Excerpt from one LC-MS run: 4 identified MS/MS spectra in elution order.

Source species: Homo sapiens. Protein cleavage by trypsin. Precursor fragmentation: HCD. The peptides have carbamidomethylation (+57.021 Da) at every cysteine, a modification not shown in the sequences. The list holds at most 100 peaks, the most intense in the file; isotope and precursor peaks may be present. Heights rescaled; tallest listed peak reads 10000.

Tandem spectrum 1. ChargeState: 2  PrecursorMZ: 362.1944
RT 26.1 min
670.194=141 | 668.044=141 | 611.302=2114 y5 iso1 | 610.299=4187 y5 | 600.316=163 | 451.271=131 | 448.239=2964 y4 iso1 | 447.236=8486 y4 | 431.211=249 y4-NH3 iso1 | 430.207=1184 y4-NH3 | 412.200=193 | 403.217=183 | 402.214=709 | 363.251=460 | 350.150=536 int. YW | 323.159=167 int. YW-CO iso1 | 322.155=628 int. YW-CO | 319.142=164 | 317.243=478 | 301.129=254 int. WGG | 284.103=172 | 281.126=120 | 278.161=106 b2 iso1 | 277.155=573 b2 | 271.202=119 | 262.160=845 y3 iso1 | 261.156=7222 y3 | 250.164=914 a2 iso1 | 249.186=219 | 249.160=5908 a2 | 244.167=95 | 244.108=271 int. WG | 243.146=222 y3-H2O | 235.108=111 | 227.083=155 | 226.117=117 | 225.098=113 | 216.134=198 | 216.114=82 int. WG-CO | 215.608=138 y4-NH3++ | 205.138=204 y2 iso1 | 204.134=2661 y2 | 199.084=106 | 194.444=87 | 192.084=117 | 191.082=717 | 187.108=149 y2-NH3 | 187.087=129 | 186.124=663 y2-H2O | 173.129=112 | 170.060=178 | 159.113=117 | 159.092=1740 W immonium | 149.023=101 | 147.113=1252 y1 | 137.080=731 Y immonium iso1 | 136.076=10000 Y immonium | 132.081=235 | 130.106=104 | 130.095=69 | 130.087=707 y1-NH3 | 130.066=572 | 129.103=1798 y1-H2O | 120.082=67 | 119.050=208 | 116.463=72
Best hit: LYWGGK
Certainty: 99%
Theoretical neutral mass: 722.3752 Da
Precursor mass error: -1.3 ppm
Bond coverage: 5 of 5

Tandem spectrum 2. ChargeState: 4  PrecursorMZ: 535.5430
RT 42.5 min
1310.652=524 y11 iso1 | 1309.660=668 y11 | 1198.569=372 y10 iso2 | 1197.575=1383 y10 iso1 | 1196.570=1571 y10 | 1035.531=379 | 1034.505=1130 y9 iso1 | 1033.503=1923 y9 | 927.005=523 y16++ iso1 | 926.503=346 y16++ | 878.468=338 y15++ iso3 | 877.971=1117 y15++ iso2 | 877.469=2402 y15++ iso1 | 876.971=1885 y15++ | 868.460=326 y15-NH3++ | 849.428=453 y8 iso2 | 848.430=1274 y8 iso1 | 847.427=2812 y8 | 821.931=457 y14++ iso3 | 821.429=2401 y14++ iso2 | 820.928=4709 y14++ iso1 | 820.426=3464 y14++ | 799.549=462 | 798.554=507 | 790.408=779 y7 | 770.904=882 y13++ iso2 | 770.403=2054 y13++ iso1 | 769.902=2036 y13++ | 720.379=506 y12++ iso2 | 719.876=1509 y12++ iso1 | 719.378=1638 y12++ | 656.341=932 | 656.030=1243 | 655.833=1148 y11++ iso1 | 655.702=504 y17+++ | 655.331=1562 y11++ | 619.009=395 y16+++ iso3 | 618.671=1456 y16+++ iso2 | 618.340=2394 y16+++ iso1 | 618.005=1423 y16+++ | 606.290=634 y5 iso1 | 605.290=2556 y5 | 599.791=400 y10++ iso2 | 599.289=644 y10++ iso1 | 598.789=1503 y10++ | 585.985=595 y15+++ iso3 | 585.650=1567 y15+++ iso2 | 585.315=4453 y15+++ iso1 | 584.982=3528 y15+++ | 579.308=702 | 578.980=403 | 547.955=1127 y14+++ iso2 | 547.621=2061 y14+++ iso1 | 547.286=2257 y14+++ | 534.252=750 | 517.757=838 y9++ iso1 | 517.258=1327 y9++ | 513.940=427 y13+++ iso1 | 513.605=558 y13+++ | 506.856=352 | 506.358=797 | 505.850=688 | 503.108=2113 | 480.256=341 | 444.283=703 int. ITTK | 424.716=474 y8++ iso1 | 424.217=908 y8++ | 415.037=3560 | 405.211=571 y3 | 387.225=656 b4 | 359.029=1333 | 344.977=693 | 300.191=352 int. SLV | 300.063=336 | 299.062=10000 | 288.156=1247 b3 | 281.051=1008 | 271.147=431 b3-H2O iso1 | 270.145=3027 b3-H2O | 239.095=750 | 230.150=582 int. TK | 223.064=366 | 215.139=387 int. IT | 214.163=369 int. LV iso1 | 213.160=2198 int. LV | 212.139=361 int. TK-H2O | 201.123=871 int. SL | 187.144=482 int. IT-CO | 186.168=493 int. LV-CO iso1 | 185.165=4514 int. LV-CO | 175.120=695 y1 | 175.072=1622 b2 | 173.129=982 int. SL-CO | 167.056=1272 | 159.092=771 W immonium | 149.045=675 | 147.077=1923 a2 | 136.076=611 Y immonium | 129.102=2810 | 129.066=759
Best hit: SSLVITTKLYWGGKAETER
Certainty: 99%
Theoretical neutral mass: 2138.1372 Da
Precursor mass error: +2.7 ppm
Bond coverage: 14 of 18

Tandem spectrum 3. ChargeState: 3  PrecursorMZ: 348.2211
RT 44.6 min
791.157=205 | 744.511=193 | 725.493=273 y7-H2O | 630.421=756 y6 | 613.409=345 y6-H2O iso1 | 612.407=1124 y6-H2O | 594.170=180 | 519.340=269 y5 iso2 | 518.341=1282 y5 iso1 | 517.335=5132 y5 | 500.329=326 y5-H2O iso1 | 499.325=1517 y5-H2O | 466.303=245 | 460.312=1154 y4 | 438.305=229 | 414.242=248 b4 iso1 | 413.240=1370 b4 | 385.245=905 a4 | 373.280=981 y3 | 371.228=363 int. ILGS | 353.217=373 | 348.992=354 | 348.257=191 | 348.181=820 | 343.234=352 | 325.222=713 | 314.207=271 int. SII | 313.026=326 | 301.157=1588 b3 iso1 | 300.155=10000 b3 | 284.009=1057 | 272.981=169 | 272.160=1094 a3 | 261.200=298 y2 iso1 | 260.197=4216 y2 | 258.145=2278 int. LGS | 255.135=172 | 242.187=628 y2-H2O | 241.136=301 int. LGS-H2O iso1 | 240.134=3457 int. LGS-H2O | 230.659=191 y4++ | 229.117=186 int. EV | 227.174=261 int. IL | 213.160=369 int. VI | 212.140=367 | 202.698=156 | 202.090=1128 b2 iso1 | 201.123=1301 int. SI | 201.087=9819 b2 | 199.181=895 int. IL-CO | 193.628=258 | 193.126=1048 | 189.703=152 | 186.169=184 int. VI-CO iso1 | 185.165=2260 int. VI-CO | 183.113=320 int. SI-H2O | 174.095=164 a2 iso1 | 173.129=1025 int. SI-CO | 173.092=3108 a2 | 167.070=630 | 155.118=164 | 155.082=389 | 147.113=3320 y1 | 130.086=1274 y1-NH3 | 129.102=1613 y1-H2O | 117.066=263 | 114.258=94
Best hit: AEVILGSIIK
Certainty: 99%
Theoretical neutral mass: 1041.6434 Da
Precursor mass error: -1.8 ppm
Bond coverage: 8 of 9

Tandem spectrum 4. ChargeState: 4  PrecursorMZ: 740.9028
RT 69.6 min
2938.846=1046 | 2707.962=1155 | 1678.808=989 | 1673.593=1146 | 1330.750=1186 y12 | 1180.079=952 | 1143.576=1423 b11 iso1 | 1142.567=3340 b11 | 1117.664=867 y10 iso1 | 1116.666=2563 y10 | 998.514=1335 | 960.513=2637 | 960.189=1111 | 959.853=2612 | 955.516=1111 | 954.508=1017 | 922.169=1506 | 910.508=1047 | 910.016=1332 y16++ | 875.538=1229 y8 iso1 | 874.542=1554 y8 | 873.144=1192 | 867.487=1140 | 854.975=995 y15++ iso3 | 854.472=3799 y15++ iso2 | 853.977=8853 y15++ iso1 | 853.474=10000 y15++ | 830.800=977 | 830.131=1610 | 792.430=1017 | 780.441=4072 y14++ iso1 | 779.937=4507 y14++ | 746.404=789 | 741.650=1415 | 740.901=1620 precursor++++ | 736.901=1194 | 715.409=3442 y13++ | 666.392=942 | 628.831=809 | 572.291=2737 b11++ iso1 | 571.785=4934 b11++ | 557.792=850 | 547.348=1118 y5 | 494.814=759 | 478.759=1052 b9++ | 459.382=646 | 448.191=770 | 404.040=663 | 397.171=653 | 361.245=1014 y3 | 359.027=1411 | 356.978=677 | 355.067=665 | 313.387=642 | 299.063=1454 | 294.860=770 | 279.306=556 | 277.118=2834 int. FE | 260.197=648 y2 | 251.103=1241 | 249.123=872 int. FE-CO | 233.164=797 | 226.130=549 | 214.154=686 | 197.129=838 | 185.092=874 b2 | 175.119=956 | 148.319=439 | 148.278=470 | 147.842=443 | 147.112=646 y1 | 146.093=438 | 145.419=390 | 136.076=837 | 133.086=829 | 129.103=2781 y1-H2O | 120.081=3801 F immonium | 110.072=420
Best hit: PSIKLQSSDGEIFEVDVEIAKQSVTIK
Certainty: 99%
Theoretical neutral mass: 2959.5754 Da
Precursor mass error: +2.3 ppm
Bond coverage: 13 of 26